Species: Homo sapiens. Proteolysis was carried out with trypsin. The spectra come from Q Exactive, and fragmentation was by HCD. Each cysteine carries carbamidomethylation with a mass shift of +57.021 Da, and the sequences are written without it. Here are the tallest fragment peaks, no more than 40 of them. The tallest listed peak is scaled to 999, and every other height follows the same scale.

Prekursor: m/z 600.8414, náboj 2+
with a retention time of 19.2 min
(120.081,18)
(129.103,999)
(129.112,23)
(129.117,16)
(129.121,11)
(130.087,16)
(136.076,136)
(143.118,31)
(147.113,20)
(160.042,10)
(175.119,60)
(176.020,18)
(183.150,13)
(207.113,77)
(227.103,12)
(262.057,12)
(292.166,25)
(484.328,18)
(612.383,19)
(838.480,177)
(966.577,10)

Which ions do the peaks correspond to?
imm Y 136.076
y1 175.119
a2 207.113
y4 484.328
y5 612.383
y7 838.480
y8 966.577

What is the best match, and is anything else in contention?
AYKPEQPLVR, probability 99%

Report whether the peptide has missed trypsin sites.
Count: 0.

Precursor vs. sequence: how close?
Taking 600.8404 as the calculated m/z, the error equals +1.7 ppm.

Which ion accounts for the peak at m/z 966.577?
m/z 966.577: y8, the last 8 residues (KPEQPLVR), charge 1+.